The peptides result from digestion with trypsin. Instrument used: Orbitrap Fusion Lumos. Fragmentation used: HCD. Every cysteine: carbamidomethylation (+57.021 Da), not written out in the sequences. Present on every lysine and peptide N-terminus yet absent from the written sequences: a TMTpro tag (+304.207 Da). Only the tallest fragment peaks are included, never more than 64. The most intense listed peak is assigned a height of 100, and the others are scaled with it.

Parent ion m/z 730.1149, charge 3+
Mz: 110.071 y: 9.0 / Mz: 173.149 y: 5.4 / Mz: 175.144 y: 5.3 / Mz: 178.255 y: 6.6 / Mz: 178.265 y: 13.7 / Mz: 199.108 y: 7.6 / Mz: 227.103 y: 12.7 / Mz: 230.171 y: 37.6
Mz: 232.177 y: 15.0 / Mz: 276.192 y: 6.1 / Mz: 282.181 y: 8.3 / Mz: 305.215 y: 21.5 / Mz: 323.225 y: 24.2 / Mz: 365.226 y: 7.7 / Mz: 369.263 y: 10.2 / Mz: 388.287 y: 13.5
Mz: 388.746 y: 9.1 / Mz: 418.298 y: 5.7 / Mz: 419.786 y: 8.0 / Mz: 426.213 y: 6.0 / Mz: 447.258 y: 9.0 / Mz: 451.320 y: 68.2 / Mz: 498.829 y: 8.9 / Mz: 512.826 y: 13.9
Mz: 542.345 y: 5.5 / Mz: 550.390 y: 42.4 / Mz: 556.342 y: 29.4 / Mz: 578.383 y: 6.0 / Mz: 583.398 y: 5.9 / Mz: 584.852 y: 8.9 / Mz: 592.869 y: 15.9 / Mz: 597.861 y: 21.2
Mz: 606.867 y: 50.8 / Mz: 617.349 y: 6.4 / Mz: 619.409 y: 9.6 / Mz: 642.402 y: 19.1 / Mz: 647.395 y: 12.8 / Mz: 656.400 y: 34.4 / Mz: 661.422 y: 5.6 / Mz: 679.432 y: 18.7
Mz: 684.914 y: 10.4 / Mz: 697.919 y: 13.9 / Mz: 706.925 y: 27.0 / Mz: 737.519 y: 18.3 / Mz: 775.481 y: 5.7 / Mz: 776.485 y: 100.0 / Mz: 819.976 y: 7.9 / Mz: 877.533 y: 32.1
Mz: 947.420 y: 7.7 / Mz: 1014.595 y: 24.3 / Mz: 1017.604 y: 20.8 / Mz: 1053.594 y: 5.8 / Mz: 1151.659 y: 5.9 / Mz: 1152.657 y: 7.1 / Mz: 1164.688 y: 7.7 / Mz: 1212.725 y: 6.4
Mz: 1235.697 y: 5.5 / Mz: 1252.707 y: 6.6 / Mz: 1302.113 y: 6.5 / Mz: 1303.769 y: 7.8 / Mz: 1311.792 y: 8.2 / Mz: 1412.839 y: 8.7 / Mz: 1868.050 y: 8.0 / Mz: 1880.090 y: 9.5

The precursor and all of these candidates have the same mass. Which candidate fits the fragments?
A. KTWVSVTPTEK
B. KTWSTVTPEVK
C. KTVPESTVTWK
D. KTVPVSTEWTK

KTWSTVTPEVK, candidate B.

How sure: 0.99
Interpreted peaks: 451.32: y1; 550.39: y2; 679.43: y3; 776.49: y4; 388.75: y4++; 877.53: y5; 1164.69: y8; 737.52: b1; 369.26: b1++; 419.79: b2++; 512.83: b3++; 556.34: b4++; 1212.73: b5; 606.87: b5++; 1311.79: b6; 656.40: b6++; 1412.84: b7; 706.93: b7++; 819.98: b9++; 661.42: y3-H2O; 597.86: b5-H2O++; 647.40: b6-H2O++; 697.92: b7-H2O++; 199.11: internal TP; 227.10: internal PE; 305.22: intact tag